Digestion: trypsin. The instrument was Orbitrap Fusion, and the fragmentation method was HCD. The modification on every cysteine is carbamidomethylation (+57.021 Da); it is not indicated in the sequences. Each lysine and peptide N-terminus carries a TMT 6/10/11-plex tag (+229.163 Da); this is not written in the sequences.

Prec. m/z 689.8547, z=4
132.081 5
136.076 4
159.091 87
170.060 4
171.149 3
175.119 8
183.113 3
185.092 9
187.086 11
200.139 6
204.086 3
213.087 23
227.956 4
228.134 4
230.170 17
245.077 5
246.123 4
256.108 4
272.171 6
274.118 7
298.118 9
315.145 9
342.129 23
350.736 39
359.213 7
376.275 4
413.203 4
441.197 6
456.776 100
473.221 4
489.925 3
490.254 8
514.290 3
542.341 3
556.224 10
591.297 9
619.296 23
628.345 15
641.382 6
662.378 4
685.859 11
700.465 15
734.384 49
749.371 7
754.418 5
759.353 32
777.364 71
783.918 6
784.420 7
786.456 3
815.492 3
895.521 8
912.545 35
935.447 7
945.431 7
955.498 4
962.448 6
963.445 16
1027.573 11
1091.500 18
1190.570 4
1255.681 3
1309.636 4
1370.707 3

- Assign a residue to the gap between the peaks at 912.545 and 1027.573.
  Gap of 115.028 observed, consistent with residue mass 115.027 for aspartate (D).

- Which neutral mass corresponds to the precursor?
  2755.390 Da = 4 × (m/z − 1.00728).

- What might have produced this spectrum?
  EMEASWQVVPDEVDPDAKPR
How sure: 99%

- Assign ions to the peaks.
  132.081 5 unknown
136.076 4 unknown
159.091 87 W immonium
170.060 4 unknown
171.149 3 unknown
175.119 8 y1
183.113 3 unknown
185.092 9 internal PD-28
187.086 11 unknown
200.139 6 internal QV-28
204.086 3 unknown
213.087 23 internal PD
227.956 4 unknown
228.134 4 internal QV
230.170 17 cleaved tag
245.077 5 internal DE
246.123 4 internal SW-28
256.108 4 internal SW-18
272.171 6 y2
274.118 7 internal SW
298.118 9 unknown
315.145 9 internal WQ
342.129 23 internal PDE
350.736 39 y4^2
359.213 7 b1
376.275 4 unknown
413.203 4 unknown
441.197 6 internal VPDE
456.776 100 y6^2
473.221 4 unknown
489.925 3 y11^3
490.254 8 b2
514.290 3 y7^2
542.341 3 unknown
556.224 10 internal PDEVD
591.297 9 a3
619.296 23 b3
628.345 15 y9^2
641.382 6 internal PDAK
662.378 4 unknown
685.859 11 y10^2
700.465 15 y4
734.384 49 y11^2
749.371 7 a5
754.418 5 unknown
759.353 32 b5-18
777.364 71 b5
783.918 6 y12^2
784.420 7 y12^2 13C
786.456 3 unknown
815.492 3 y5
895.521 8 y6-17
912.545 35 y6
935.447 7 a6
945.431 7 b6-18
955.498 4 unknown
962.448 6 unknown
963.445 16 b6
1027.573 11 y7
1091.500 18 b7
1190.570 4 b8
1255.681 3 y9
1309.636 4 unknown
1370.707 3 y10